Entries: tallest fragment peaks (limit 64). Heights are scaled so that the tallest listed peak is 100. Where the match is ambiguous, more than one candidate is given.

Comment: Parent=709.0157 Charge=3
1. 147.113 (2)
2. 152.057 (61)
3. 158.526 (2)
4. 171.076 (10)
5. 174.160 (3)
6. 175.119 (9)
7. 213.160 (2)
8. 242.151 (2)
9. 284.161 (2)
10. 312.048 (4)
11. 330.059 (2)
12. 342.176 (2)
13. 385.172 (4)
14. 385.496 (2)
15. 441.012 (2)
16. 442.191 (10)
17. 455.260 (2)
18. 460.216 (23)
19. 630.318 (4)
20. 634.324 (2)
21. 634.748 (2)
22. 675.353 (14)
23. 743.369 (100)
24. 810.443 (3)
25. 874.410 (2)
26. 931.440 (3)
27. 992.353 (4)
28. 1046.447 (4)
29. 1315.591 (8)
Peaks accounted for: 171.076 [P(ox)G internal]; 175.119 [y1]; 213.160 [b2]; 284.161 [P(ox)GL internal]; 342.176 [VNQ internal]; 385.172 [P(ox)GVD internal]; 442.191 [P(ox)GVDG internal]; 455.260 [b4]; 460.216 [y4]; 630.318 [y6]; 743.369 [y7]; 810.443 [b8]; 874.410 [y8]; 931.440 [y9]; 1046.447 [y10]; 1315.591 [y13]
Possible peptides: {"IVNQVAGQP(ox)GVDGMP(ox)GLP(ox)GDR": "70%", "another sequence or form": "30%"}
Neutral mass: 2124.025 Da

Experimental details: Sample from Caenorhabditis elegans. The sample: material: whole worm lysate, RNA bait pulldown; time: gravid adult; medium: NGM plates with E. coli HB101. Protease used: trypsin. Instrument = Q Exactive. These are deconvoluted peaks, so an ion of higher charge, the precursor included, can appear at its 1+ m/z.